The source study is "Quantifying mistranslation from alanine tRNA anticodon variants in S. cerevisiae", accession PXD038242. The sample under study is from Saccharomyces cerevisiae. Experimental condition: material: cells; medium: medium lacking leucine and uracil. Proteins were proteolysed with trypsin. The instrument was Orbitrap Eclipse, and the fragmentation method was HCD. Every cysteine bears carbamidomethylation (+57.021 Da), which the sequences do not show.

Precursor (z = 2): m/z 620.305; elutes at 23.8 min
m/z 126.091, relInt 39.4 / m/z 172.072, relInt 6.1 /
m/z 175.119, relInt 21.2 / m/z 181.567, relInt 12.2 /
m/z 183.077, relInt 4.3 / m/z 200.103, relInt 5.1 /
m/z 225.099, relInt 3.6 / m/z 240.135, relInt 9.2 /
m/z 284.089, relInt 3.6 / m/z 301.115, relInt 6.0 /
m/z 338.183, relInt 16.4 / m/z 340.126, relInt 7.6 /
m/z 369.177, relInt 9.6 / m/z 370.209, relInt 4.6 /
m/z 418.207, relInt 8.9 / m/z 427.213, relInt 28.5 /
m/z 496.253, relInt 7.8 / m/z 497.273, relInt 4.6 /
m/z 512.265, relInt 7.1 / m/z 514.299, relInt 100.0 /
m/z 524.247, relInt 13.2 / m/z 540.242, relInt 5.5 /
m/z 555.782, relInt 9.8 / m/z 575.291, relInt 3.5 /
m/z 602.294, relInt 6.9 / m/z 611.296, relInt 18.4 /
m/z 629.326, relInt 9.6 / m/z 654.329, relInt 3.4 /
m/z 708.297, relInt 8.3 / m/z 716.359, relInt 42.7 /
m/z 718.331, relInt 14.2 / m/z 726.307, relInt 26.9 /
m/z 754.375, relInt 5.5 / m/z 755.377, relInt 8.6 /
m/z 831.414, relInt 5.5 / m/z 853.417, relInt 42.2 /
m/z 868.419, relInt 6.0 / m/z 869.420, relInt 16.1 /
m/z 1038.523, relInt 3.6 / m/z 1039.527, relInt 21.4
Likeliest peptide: (ac)-SSK(ac)HSDPLER
Certainty: secure
Elemental formula: C51H82N16O20; Cleavages seen: 7 of 9; Order taken from the database: P7-E9
Ion assignments:
| m/z | ion |
|---|---|
| 126.091 | imm K(ac)-NH3 |
| 175.119 | y1 |
| 225.099 | internal-HS |
| 340.126 | internal-HSD |
| 369.177 | b3-H2O |
| 418.207 | y7-H2O²⁺ |
| 427.213 | y7²⁺ |
| 496.253 | a4 |
| 497.273 | y4-NH3 |
| 512.265 | y8²⁺ |
| 514.299 | y4 |
| 524.247 | b4 |
| 555.782 | y9²⁺ |
| 611.296 | prec-H2O²⁺ |
| 629.326 | y5 |
| 708.297 | b6-H2O |
| 716.359 | y6 |
| 726.307 | b6 |
| 853.417 | y7 |